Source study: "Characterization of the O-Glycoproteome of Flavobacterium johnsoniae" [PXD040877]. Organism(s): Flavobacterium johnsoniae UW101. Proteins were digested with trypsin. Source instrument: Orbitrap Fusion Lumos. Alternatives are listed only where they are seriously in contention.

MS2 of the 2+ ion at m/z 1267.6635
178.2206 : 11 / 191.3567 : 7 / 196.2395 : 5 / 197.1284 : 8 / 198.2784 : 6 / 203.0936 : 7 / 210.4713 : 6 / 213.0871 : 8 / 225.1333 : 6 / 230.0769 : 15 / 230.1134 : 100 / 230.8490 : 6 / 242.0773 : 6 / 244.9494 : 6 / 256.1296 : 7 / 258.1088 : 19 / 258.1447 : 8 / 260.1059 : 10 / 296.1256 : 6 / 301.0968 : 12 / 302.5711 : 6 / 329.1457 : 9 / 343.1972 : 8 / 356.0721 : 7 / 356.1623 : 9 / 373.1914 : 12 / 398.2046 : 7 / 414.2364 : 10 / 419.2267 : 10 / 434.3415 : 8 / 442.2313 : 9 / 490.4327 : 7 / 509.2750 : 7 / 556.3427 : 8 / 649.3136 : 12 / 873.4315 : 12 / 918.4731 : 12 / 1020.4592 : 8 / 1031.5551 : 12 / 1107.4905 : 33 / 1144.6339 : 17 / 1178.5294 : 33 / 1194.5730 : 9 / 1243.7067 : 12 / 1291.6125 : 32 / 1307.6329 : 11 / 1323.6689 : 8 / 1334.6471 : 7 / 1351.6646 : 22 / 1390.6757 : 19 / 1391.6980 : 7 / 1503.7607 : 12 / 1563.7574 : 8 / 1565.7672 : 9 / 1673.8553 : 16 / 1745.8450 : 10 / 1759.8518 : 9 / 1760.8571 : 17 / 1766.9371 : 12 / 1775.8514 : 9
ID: GAEIAFSK[Carbamidomethyl]GILVLASAGNEGNTTEK - 0.40; or anything else - 0.60
Measured neutral mass: 2533.312 Da
Identified fragments:
ion	m/z
a3	230.11
b3	258.11
y2-18	258.14
LASA internal	343.20
a5	414.24
IAFS internal	419.23
b5	442.23
y6	649.31
b9	918.47
y10	1020.46
b10	1031.56
y11	1107.49
b11	1144.63
y12	1178.53
b12	1243.71
y13	1291.61
y14	1390.68
y15	1503.76
y17	1673.86